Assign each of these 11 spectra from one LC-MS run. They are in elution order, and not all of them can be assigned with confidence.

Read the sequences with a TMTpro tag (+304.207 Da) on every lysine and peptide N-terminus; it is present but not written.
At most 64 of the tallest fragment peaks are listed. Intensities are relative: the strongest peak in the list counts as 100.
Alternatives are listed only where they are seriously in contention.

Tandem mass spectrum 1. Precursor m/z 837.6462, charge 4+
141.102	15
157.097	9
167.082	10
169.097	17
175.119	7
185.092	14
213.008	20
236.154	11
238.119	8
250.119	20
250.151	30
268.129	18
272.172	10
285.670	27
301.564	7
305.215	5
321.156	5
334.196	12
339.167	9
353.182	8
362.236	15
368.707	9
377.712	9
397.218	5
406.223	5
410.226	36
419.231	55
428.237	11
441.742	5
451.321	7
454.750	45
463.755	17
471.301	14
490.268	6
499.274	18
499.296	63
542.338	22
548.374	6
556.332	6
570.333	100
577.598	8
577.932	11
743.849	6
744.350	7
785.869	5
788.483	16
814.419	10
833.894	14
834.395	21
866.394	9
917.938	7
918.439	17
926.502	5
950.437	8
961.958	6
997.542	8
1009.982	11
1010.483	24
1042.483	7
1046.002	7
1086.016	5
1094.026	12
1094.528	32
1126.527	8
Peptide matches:
  GHAPSTAAPAPSPAPM(+15.99)SSSVQS(+79.97)DEERQPR with an M+2 precursor | less likely, 35%
  GHAPSTAAPAPSPAPM(+15.99)SS(+79.97)SVQSDEERQPR with an M+2 precursor | less likely, 20%
  GHAPSTAAPAPSPAPM(+15.99)S(+79.97)SSVQSDEERQPR with an M+2 precursor | less likely, 20%
  GHAPSTAAPAPSPAPM(+15.99)SSS(+79.97)VQSDEERQPR with an M+2 precursor | less likely, 10%
These differ only in where the modification sits.
Neutral mass: 3346.556 Da (M+2 peak)
Peak identities (first sequence): 141.102 (internal AP-CO), 157.097 (internal PS-CO), 167.082 (internal PS-H2O), 169.097 (internal AP), 175.119 (y1), 185.092 (internal PS), 250.151 (b2++), 272.172 (y2), 285.670 (b3++), 305.215 (whole tag), 334.196 (b4++), 353.182 (internal PAPS), 362.236 (b1), 368.707 (b5-H2O++), 377.712 (b5++), 419.231 (b6-H2O++), 428.237 (b6++), 454.750 (b7-H2O++), 463.755 (b7++), 471.301 (a2), 490.268 (b8-H2O++), 499.274 (b8++), 499.296 (b2), 542.338 (a3), 556.332 (y4), 570.333 (b3), 743.849 (y13-H3PO4++), 744.350 (y13-H3PO4++ M+1), 814.419 (y6), 926.502 (b7), 997.542 (b8), 1126.527 (y9-H3PO4)

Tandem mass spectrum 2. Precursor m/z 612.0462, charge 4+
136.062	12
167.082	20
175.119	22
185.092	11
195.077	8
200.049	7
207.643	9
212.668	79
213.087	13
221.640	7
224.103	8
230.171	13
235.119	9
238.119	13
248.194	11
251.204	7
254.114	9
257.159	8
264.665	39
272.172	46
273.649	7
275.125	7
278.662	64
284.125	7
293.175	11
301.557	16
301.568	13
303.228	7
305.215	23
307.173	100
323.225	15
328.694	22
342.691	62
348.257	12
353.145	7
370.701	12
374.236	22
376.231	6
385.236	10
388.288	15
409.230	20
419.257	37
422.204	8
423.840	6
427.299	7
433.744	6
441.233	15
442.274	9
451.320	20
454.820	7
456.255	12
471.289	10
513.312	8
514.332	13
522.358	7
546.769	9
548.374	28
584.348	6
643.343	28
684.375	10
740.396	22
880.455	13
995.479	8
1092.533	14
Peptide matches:
  GGHGAINSPSAPDAS(+79.97)PPHHPR with an M+2 precursor | almost certain, 98%
Mods: phosphorylation on S15 | Neutral mass: 2444.156 Da (M+2 peak)
Peak identities: 167.082 (internal SP-H2O), 175.119 (y1), 185.092 (internal SP), 213.087 (internal PD), 235.119 (internal PH), 272.172 (y2), 273.649 (y4++), 275.125 (internal HH), 278.662 (b3++), 284.125 (internal APD), 305.215 (whole tag), 307.173 (b4++), 342.691 (b5++), 370.701 (y6++), 409.230 (y3), 419.257 (b2), 456.255 (b7++), 546.769 (y10-H3PO4++), 643.343 (y5), 684.375 (b5), 740.396 (y6), 880.455 (y8-H3PO4), 995.479 (y9-H3PO4), 1092.533 (y10-H3PO4)

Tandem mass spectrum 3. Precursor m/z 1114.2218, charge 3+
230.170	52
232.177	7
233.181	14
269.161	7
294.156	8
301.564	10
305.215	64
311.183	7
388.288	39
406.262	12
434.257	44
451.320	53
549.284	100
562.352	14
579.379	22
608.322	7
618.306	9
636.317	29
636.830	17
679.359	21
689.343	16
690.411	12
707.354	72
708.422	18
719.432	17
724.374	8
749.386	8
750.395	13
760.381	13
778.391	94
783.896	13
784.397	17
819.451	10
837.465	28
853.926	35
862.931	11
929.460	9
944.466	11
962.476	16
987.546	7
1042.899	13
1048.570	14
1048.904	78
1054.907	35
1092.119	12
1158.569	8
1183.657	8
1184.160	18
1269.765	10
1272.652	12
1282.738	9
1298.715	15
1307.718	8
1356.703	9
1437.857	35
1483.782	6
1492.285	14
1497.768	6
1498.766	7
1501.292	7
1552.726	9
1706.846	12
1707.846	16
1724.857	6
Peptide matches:
  EN(+0.98)S(+79.97)AAPSPGRPQS(+79.97)ASPAKEEQK with an M+1 precursor | highly likely, 90%
Mods: deamidation on N2, phosphorylation on S3 and phosphorylation on S13 | Neutral mass: 3339.644 Da (M+1 peak)
Peak identities: 305.215 (whole tag), 311.183 (internal PGR), 406.262 (a1), 434.257 (b1), 451.320 (y1), 549.284 (b2), 562.352 (y2-NH3), 579.379 (y2), 618.306 (b3-H3PO4), 689.343 (b4-H3PO4), 690.411 (y3-H2O), 708.422 (y3), 719.432 (y7++), 760.381 (b5-H3PO4), 819.451 (y4-H2O), 837.465 (y4), 944.466 (b7-H3PO4), 987.546 (internal PAKEEQ), 1269.765 (y5), 1437.857 (y7)

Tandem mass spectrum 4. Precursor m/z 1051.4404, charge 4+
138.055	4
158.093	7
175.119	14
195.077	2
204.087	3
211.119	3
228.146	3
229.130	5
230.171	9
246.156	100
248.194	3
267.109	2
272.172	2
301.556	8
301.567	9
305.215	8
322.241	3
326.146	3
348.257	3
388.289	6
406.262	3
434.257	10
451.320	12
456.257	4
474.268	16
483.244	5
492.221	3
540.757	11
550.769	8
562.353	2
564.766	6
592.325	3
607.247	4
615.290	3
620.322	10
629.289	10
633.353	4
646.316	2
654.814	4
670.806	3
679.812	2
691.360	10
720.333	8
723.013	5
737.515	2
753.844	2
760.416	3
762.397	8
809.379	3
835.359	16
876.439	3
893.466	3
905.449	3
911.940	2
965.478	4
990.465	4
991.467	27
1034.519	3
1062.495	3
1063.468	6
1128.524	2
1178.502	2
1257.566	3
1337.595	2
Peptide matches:
  EGEAAGGDHETES(+79.97)TS(+79.97)DKET(+79.97)DIDDRYGDLDAR | less likely, 20%
  EGEAAGGDHET(+79.97)ES(+79.97)TSDKET(+79.97)DIDDRYGDLDAR | less likely, 15%
  EGEAAGGDHET(+79.97)ESTS(+79.97)DKET(+79.97)DIDDRYGDLDAR | less likely, 15%
  EGEAAGGDHETES(+79.97)T(+79.97)SDKET(+79.97)DIDDRYGDLDAR | less likely, 15%
These differ only in where the modification sits.
Neutral mass: 4201.732 Da
Peak identities (first sequence): 158.093 (y1-NH3), 175.119 (y1), 228.146 (y2-H2O), 229.130 (y2-NH3), 246.156 (y2), 267.109 (internal HE), 305.215 (whole tag), 406.262 (a1), 434.257 (b1), 456.257 (y4-H2O), 474.268 (y4), 483.244 (y8++), 492.221 (internal DRYG), 540.757 (y9++), 562.353 (internal KE), 564.766 (b9++), 592.325 (a3), 620.322 (b3), 629.289 (b10++), 646.316 (y6), 654.814 (y11++), 670.806 (b11-H2O++), 679.812 (b11++), 691.360 (b4), 753.844 (y13-H3PO4++), 762.397 (b5), 809.379 (y7), 876.439 (b7), 965.478 (y8), 991.467 (b8), 1034.519 (y15-H3PO4++), 1062.495 (y9-H2O), 1128.524 (b9), 1178.502 (y10-NH3), 1257.566 (b10)

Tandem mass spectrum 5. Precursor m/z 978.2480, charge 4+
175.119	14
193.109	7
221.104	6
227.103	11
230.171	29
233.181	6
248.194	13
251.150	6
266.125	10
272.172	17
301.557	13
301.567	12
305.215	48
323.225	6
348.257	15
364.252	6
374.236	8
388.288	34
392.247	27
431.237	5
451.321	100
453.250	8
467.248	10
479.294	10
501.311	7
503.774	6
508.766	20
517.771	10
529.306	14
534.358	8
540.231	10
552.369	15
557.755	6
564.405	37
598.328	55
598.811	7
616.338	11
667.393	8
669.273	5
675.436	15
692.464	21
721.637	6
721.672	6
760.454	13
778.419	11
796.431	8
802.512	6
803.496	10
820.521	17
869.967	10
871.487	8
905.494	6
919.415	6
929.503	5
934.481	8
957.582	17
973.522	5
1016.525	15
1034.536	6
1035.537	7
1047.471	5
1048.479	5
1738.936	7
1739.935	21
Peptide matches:
  SHSPT(+79.97)HTPT(+79.97)PETKPPTEDELHQQIK with an M+2 precursor | about even, 40%
  SHS(+79.97)PTHTPT(+79.97)PETKPPTEDELHQQIK with an M+2 precursor | less likely, 30%
  SHSPTHT(+79.97)PT(+79.97)PETKPPTEDELHQQIK with an M+2 precursor | less likely, 5%
  SHSPT(+79.97)HTPTPET(+79.97)KPPTEDELHQQIK with an M+2 precursor | less likely, 5%
These differ only in where the modification sits.
Neutral mass: 3908.963 Da (M+2 peak)
Peak identities (first sequence): 227.103 (internal PE), 251.150 (internal LH), 266.125 (internal HQ), 305.215 (whole tag), 364.252 (a1), 392.247 (b1), 451.321 (y1), 467.248 (b6-H3PO4++), 479.294 (y5++), 501.311 (a2), 517.771 (b7-H3PO4++), 529.306 (b2), 534.358 (internal TK), 540.231 (internal PPTED), 557.755 (b7-H2O++), 564.405 (y2), 598.328 (b3-H2O), 616.338 (b3), 669.273 (internal PPTEDE), 675.436 (y3-NH3), 692.464 (y3), 760.454 (internal PETK), 796.431 (b5-H3PO4), 802.512 (y4-H2O), 803.496 (y4-NH3), 820.521 (y4), 869.967 (y12++), 957.582 (y5), 1034.536 (b7-H3PO4), 1035.537 (b7-H3PO4 M+1), 1738.936 (y12), 1739.935 (y12 M+1)

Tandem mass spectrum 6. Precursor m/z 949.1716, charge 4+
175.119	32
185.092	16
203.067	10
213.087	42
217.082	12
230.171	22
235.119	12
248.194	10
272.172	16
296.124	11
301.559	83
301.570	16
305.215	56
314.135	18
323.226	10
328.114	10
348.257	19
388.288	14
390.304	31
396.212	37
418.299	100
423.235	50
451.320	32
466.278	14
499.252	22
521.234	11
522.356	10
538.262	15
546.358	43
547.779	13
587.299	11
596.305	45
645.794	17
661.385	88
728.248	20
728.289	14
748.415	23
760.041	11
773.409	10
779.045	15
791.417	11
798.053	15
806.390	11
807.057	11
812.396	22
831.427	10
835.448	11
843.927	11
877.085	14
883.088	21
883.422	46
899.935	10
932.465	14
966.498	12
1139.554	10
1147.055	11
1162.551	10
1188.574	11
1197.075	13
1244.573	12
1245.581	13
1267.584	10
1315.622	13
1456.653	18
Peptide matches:
  LQDSSDPDTGSEEEVSSRLS(+79.97)PPHS(+79.97)PRDFTR with an M+1 precursor | about even, 45%
  LQDSSDPDTGS(+79.97)EEEVSSRLSPPHS(+79.97)PRDFTR with an M+1 precursor | less likely, 10%
  LQDSSDPDTGSEEEVSS(+79.97)RLSPPHS(+79.97)PRDFTR with an M+1 precursor | less likely, 10%
  LQDSSDPDTGSEEEVS(+79.97)SRLSPPHS(+79.97)PRDFTR with an M+1 precursor | less likely, 10%
These differ only in where the modification sits.
Neutral mass: 3792.657 Da (M+1 peak)
Peak identities (first sequence): 175.119 (y1), 185.092 (internal DP-CO), 203.067 (internal DS), 213.087 (internal DP), 217.082 (internal DT), 235.119 (internal PH), 296.124 (internal PDT-H2O), 305.215 (whole tag), 314.135 (internal PDT), 328.114 (internal DPD), 390.304 (a1), 396.212 (y6++), 418.299 (b1), 423.235 (y3), 499.252 (y8-H3PO4++), 521.234 (y4-NH3), 538.262 (y4), 546.358 (b2), 547.779 (y9-H3PO4++), 596.305 (y10-H3PO4++), 661.385 (b3), 748.415 (b4), 773.409 (y6-H2O), 791.417 (y6), 835.448 (b5), 932.465 (b6-H2O), 1162.551 (b8)

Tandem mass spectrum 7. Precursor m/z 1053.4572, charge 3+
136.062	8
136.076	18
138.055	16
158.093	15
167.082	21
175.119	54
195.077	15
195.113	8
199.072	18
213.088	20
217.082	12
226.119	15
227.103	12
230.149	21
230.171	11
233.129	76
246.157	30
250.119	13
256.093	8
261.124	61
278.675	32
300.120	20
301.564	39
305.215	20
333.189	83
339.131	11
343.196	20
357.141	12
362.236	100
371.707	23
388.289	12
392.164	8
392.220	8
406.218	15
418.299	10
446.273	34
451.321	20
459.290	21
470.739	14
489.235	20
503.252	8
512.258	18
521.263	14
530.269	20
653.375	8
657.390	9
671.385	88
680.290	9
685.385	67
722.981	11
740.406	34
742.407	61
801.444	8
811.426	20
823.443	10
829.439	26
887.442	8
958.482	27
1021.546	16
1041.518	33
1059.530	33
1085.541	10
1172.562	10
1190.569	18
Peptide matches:
  GPPEGSETMPYIDES(+79.97)PTM(+15.99)S(+79.97)PQLSAR with an M+1 precursor | highly likely, 90%
  GPPEGSETMPY(+79.97)IDESPTM(+15.99)S(+79.97)PQLSAR with an M+1 precursor | less likely, 5%
These differ only in where the modification sits.
Mods: phosphorylation on S15, oxidation on M18 and phosphorylation on S19 | Neutral mass: 3157.350 Da (M+1 peak)
Peak identities (first sequence): 136.076 (imm(Y)), 158.093 (y1-NH3), 175.119 (y1), 195.113 (internal PP), 199.072 (internal SE-H2O), 217.082 (internal SE), 226.119 (internal PQ), 227.103 (internal PE), 233.129 (internal PY-CO), 246.157 (y2), 261.124 (internal PY), 305.215 (whole tag), 333.189 (y3), 362.236 (b1), 392.164 (internal MPY), 446.273 (y4), 459.290 (b2), 489.235 (internal PYID), 653.375 (y6-H2O), 657.390 (a4), 671.385 (y6), 685.385 (b4), 740.406 (y7-H3PO4), 742.407 (b5), 801.444 (a6), 811.426 (b6-H2O), 829.439 (b6), 887.442 (y8-H3PO4), 958.482 (b7), 1041.518 (b8-H2O), 1059.530 (b8), 1085.541 (y10-H3PO4), 1172.562 (b9-H2O), 1190.569 (b9)

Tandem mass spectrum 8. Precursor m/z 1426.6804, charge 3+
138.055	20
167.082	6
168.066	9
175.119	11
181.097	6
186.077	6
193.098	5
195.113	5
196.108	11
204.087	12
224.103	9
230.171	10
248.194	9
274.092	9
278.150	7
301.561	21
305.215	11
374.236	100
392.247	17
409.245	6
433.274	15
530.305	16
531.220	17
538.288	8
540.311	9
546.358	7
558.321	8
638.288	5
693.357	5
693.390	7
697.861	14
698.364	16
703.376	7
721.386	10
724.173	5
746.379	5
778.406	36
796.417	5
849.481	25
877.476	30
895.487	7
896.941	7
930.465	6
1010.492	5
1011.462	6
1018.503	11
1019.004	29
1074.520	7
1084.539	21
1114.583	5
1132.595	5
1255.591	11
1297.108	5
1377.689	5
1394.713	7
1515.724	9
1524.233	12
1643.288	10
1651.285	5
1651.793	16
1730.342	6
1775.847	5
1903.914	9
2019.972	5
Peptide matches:
  S(+79.97)PSYGVPSAPPTLEGSAEEPFPGGGEGPRPGPSSEQLNR with an M+2 precursor | about even, 60%
  SPS(+79.97)YGVPSAPPTLEGSAEEPFPGGGEGPRPGPSSEQLNR with an M+2 precursor | less likely, 25%
These differ only in where the modification sits.
Neutral mass: 4277.019 Da (M+2 peak)
Peak identities (first sequence): 175.119 (y1), 305.215 (whole tag), 409.245 (internal PPTL), 530.305 (y4), 538.288 (internal PPTLE), 558.321 (b3-H3PO4), 638.288 (b3-H2O), 697.861 (y13++), 698.364 (y13++ M+1), 721.386 (b4-H3PO4), 746.379 (y6), 778.406 (b5-H3PO4), 877.476 (b6-H3PO4), 930.465 (y8), 1018.503 (y20++), 1019.004 (y20++ M+1), 1074.520 (y21-NH3++), 1084.539 (y10), 1132.595 (b9-H3PO4), 1377.689 (y13-NH3), 1394.713 (y13), 1651.285 (y33++), 1651.793 (y33++ M+1)

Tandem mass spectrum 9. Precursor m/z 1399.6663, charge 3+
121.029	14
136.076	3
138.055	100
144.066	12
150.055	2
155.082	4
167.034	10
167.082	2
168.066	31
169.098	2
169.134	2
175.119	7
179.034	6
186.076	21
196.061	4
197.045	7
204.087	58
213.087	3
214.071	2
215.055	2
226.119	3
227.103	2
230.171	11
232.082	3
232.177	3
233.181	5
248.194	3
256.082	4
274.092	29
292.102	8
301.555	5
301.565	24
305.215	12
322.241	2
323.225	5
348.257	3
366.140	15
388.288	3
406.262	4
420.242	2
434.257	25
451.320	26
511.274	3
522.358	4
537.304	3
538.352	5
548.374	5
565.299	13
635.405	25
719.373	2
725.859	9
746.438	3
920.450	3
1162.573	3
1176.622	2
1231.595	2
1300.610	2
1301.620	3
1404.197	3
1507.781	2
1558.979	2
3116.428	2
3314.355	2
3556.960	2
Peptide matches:
  EMPGSNIESS(+79.97)PEVEERPAVLS(+79.97)ALDQSQSQPSK with an M+2 precursor | less likely, 20%
  EMPGSNIES(+79.97)S(+79.97)PEVEERPAVLSALDQSQSQPSK with an M+2 precursor | less likely, 20%
  EMPGSNIES(+79.97)SPEVEERPAVLS(+79.97)ALDQSQSQPSK with an M+2 precursor | less likely, 10%
  EMPGSNIESS(+79.97)PEVEERPAVLSALDQSQS(+79.97)QPSK with an M+2 precursor | less likely, 5%
These differ only in where the modification sits.
Neutral mass: 4195.977 Da (M+2 peak)
Peak identities (first sequence): 305.215 (whole tag), 406.262 (a1), 434.257 (b1), 451.320 (y1), 537.304 (a2), 538.352 (y2), 565.299 (b2), 635.405 (y3), 719.373 (b4), 746.438 (y4-NH3), 920.450 (b6), 1162.573 (b8), 1176.622 (y8-NH3), 1231.595 (b9-H2O)

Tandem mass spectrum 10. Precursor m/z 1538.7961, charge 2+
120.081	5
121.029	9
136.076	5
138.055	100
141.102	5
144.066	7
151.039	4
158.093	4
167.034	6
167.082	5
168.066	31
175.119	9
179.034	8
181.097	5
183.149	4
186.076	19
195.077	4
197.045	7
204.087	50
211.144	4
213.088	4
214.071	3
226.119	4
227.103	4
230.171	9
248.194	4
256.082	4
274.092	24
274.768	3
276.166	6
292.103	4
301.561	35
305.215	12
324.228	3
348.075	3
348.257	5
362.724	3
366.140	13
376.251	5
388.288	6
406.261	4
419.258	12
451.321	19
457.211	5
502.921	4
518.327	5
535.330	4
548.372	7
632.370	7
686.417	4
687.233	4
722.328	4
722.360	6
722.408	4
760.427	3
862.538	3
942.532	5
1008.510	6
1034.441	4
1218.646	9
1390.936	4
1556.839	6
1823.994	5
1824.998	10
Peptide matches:
  NVNQLS(+79.97)PDGPLPQLPLPYINSSATR with an M+1 precursor | highly likely, 90%
Mods: phosphorylation on S6 | Neutral mass: 3075.578 Da (M+1 peak)
Peak identities: 136.076 (imm(Y)), 158.093 (y1-NH3), 175.119 (y1), 276.166 (y2), 305.215 (whole tag), 419.258 (b1), 518.327 (b2), 632.370 (b3), 760.427 (b4), 942.532 (b6-H3PO4), 1008.510 (y9), 1218.646 (y11), 1556.839 (y14), 1823.994 (y17), 1824.998 (y17 M+1)

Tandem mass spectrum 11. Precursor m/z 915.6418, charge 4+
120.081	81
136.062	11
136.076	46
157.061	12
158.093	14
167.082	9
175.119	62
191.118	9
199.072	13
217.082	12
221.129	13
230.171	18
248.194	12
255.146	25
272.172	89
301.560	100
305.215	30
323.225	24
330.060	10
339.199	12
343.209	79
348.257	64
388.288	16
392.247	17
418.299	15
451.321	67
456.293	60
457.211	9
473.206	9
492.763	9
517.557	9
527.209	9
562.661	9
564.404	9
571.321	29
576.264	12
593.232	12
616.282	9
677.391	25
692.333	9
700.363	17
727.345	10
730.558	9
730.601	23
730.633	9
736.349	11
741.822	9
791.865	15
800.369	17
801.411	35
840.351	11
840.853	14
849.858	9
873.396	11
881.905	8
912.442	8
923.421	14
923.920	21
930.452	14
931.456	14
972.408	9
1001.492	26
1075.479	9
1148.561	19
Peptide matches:
  RTDS(+79.97)THS(+79.97)SNESEYTFSSEFAETEDIAPR with an M+2 precursor | less likely, 30%
  RTDST(+79.97)HS(+79.97)SNESEYTFSSEFAETEDIAPR with an M+2 precursor | less likely, 25%
These differ only in where the modification sits.
Neutral mass: 3658.538 Da (M+2 peak)
Peak identities (first sequence): 120.081 (imm(F)), 136.076 (imm(Y)), 158.093 (y1-NH3), 175.119 (y1), 199.072 (internal TD-H2O), 217.082 (internal TD), 255.146 (y2-NH3), 272.172 (y2), 305.215 (whole tag), 339.199 (b3++), 343.209 (y3), 456.293 (y4), 492.763 (b6-H3PO4++), 527.209 (b10+++), 571.321 (y5), 576.264 (b7-H3PO4++), 677.391 (b3), 700.363 (y6), 801.411 (y7), 912.442 (y8-H2O), 923.421 (y16-NH3++), 923.920 (y16-NH3++ M+1), 930.452 (y8), 931.456 (y8 M+1), 1001.492 (y9), 1148.561 (y10)

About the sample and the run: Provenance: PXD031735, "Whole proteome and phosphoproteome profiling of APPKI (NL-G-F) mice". The sample was taken from Mus musculus. Sample conditions: material: brain. The peptides come from proteins digested with trypsin. Instrument: Q Exactive HF; fragmentation: HCD.